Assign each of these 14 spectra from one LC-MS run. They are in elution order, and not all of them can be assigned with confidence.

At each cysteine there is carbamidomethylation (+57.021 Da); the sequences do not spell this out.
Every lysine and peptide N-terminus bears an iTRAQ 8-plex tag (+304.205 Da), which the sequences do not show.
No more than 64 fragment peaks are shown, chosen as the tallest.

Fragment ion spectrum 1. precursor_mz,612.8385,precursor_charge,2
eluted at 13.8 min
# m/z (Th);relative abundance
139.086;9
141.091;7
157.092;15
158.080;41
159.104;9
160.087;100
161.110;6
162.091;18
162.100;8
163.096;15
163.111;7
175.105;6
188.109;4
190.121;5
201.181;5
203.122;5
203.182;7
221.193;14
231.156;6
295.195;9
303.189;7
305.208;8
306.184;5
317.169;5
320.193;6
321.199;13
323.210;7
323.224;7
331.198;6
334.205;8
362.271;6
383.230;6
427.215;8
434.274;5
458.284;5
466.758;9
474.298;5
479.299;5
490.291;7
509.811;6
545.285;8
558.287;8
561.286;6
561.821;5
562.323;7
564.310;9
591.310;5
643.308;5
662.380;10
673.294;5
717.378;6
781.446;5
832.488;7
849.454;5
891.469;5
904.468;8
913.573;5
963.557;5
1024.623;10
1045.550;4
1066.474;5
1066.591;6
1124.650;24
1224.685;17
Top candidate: unassigned

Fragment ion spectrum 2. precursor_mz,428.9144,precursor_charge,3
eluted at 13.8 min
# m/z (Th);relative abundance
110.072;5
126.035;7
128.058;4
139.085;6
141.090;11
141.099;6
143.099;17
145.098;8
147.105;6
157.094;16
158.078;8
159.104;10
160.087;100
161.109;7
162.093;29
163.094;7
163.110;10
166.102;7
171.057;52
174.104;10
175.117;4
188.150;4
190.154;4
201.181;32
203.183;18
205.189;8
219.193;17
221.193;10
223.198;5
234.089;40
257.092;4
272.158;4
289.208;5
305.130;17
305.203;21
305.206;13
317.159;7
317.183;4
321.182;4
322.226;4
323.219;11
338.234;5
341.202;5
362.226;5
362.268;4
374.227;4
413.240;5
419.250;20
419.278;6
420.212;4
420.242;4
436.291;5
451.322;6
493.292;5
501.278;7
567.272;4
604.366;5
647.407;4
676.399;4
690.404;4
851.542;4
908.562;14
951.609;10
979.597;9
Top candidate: no reliable match

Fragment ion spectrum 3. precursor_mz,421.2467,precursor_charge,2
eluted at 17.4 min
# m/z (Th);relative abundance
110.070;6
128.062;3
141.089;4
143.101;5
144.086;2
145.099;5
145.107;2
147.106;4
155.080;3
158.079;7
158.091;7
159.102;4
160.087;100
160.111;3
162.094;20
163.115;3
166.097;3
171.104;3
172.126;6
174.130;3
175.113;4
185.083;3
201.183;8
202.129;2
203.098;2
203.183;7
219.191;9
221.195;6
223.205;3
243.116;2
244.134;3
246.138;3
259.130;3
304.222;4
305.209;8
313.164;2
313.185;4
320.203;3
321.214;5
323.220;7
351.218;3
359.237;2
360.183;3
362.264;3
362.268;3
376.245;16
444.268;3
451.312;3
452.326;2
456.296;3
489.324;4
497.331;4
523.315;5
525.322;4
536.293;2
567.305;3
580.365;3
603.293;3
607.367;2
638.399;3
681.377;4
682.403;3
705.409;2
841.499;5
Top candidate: unassigned

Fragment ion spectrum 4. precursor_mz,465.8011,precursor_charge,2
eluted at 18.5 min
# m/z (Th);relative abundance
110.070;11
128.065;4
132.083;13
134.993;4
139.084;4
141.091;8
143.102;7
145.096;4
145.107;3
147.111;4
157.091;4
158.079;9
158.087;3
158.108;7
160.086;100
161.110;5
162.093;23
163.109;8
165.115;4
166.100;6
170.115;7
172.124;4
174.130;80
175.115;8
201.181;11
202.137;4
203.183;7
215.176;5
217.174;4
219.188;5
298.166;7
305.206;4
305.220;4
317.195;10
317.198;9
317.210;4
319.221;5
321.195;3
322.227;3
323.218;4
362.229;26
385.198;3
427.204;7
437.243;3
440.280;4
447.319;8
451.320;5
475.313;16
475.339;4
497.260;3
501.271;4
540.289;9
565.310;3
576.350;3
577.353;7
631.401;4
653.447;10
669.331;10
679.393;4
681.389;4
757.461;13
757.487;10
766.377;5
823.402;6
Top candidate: no reliable match

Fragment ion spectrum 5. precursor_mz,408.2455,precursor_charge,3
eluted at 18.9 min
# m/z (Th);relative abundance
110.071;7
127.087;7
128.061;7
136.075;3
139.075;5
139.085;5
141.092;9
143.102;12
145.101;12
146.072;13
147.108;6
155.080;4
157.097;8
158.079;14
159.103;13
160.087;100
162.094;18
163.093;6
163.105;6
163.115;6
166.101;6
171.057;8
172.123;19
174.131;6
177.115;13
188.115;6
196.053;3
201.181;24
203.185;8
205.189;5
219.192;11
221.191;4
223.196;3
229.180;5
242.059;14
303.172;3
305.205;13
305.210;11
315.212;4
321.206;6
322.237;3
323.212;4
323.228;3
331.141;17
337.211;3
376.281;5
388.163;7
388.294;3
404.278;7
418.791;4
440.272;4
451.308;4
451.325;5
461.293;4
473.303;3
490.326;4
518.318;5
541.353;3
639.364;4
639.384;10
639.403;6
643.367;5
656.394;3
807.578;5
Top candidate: no confident match

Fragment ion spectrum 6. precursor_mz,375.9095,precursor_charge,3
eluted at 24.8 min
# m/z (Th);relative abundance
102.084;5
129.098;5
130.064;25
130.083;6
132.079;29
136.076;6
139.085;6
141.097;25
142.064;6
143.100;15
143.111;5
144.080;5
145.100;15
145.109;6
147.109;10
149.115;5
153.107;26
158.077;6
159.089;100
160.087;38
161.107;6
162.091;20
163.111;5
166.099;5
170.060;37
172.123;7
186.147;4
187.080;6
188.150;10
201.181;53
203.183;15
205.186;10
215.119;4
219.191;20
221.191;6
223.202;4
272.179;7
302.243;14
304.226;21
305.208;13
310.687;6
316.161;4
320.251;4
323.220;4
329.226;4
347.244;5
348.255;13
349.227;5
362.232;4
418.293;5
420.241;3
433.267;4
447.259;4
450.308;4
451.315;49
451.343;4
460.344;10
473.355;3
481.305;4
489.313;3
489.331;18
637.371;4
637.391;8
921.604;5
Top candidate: unknown

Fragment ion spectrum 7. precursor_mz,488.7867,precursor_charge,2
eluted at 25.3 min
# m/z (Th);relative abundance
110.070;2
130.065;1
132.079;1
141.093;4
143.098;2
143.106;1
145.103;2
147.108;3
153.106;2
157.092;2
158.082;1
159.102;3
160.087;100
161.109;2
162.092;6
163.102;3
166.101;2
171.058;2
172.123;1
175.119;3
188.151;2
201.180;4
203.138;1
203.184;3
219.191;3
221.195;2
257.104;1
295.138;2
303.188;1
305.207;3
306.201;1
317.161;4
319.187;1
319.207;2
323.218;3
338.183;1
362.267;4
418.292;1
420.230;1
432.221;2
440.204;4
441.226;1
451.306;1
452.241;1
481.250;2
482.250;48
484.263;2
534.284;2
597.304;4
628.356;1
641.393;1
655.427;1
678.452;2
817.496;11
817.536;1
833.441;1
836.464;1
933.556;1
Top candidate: no reliable match

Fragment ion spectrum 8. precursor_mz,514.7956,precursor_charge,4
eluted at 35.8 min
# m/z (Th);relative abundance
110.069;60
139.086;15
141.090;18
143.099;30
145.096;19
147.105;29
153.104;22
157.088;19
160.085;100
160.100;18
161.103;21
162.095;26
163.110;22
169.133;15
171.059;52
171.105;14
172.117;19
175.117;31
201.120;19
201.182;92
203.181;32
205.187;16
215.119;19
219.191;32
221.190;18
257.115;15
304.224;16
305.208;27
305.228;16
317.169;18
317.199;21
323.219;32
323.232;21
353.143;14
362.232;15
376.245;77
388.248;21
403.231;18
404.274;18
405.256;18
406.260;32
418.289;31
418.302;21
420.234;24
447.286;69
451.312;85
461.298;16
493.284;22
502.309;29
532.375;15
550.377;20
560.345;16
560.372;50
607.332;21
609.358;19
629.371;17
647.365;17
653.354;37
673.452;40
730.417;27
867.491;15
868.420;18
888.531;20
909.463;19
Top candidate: no confident match

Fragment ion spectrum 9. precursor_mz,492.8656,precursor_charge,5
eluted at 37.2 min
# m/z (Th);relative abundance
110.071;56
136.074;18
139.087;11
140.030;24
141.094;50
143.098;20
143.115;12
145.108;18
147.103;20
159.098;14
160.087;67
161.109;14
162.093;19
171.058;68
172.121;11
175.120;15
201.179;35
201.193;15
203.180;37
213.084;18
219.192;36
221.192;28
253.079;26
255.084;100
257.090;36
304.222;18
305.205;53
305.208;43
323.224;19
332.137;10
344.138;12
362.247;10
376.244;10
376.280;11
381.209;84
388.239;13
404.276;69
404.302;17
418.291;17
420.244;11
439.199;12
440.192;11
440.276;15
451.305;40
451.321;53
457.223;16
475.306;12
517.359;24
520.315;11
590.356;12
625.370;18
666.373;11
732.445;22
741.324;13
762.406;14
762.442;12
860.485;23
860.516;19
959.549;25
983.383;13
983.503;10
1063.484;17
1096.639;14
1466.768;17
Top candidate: unassigned

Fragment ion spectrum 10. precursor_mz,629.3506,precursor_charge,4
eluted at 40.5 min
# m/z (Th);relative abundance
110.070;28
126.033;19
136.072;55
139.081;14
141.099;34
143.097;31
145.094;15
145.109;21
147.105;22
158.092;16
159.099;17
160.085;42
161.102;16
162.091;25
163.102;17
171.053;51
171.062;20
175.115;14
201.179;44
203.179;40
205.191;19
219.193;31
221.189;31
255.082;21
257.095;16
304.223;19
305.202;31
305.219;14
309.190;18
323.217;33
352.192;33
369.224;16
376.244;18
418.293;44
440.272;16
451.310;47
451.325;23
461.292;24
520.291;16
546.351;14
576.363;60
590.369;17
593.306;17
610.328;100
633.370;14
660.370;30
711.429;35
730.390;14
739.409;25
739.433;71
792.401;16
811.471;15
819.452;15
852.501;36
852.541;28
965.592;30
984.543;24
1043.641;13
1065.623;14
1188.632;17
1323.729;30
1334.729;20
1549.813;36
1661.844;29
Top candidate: no reliable match

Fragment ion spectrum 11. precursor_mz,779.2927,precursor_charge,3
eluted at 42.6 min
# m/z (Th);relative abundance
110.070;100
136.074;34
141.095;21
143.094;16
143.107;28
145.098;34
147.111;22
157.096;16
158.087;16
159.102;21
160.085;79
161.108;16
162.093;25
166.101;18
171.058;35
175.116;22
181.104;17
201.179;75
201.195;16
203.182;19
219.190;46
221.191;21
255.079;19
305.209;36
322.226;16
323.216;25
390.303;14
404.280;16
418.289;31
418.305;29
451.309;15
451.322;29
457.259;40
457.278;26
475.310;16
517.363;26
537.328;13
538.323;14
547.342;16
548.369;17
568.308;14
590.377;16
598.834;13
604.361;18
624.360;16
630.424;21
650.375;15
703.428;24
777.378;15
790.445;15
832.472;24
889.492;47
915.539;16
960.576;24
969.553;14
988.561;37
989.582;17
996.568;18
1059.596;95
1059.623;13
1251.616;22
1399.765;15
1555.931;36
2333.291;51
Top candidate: not identified

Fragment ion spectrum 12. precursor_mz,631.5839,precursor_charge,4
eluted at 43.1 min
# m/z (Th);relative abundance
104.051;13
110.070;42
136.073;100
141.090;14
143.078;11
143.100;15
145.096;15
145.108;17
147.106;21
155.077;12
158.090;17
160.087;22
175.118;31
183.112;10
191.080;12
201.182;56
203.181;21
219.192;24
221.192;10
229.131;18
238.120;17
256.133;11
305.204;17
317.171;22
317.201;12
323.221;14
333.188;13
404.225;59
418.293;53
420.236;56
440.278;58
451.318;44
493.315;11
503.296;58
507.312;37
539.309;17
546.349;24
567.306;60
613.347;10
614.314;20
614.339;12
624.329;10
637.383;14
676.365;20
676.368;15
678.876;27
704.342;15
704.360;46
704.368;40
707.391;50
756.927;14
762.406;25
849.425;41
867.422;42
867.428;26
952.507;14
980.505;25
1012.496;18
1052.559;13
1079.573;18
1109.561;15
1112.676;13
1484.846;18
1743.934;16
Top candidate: DFHYIVFGAPGTYNWK (confidence 0.80)
Peak labels:
| m/z | ion |
|---|---|
| 110.070 | Imm-H |
| 136.073 | Imm-Y |
| 420.236 | b(1) |
| 451.318 | y(1) |
| 539.309 | a(2) |
| 567.306 | b(2) |
| 676.368 | a(3) |
| 704.368 | b(3) |
| 849.425 | b(4)-H2O |
| 867.428 | b(4) |
| 980.505 | b(5) |
| 1052.559 | y(15)(2+) |
| 1079.573 | b(6) |

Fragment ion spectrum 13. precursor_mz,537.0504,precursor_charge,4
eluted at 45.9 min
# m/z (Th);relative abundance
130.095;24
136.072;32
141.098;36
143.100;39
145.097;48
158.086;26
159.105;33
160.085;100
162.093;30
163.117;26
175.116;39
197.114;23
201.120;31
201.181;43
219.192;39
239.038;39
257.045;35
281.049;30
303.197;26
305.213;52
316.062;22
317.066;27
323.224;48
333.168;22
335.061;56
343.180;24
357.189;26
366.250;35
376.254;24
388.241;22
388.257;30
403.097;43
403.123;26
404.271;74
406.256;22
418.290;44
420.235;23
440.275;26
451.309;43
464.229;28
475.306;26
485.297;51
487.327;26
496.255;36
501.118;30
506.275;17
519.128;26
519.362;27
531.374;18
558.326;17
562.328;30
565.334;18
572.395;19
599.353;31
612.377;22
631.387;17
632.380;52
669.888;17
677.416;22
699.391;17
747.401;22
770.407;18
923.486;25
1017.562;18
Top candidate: unknown

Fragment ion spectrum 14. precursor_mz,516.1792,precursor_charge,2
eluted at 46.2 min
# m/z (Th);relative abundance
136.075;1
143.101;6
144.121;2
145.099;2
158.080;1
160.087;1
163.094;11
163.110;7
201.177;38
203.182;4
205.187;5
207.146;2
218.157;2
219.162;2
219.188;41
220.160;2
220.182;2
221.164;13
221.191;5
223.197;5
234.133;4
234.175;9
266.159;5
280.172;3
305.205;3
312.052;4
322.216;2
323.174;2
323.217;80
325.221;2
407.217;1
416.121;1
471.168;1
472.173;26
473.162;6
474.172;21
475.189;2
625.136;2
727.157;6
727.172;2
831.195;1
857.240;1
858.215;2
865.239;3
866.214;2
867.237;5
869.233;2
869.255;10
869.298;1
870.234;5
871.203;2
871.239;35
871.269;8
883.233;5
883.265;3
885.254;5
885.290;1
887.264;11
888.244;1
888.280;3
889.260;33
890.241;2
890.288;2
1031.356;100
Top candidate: no peptide assigned

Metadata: Material from Mus musculus was analysed. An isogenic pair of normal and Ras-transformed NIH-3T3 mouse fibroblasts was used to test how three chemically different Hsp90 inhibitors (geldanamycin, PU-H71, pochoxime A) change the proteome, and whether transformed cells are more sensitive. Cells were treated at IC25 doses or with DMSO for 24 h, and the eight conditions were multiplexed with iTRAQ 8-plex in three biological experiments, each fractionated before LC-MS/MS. Proteolysis was carried out with trypsin. The mass spectrometer was TripleTOF 5600.